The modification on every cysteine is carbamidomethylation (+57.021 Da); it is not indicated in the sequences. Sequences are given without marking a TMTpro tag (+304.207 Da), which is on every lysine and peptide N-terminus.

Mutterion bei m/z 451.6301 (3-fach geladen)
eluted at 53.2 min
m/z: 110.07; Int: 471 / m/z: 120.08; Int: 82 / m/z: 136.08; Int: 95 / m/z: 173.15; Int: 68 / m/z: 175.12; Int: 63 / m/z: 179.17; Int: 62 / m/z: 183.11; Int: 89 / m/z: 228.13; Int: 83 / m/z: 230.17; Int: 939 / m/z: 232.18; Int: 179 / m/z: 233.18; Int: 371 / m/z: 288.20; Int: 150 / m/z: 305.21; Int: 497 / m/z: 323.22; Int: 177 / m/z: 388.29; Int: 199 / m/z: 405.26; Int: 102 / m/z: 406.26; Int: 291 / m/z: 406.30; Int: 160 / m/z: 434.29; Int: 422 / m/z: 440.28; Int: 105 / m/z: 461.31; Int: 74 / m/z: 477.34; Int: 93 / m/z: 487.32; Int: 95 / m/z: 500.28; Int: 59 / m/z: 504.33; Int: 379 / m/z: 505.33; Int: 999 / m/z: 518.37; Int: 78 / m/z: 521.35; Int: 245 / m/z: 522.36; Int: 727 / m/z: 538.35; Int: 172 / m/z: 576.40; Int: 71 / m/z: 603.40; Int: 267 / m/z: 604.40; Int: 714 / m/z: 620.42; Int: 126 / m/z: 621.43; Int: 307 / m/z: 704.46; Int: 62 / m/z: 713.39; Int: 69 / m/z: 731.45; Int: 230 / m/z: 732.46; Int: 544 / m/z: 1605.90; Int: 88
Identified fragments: 522.36 (y2 +AK); 621.43 (y3 +V); 406.26 (b1 +T); 505.33 (b2 +V); 604.40 (b3 +V); 732.46 (b4 +Q); 434.29 (y1-NH3); 487.32 (b2-H2O); 477.34 (a2); 576.40 (a3); 704.46 (a4); 228.13 (internal VQ); 305.21 (cleaved tag)
Leading candidate: TVVQVAK (prob. 0.98)
Modifications: only the fixed ones
Formula: C49[13C]14H111N11[15N]4O16
Theoretical neutral mass: 1351.8684 Da
Error: +0.0 ppm
Matched intensity: 49%
Bonds covered: 5 of 6
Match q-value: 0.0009
Neutral mass: 1351.868 Da

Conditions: This sample is of Rattus norvegicus origin. Recorded for this sample: material: hippocampus; time: young adult (8 weeks old at start); tmt mix: ethanol gavage and water gavage rats; fraction: 12. Digested with trypsin. Acquisition instrument: Q Exactive HF.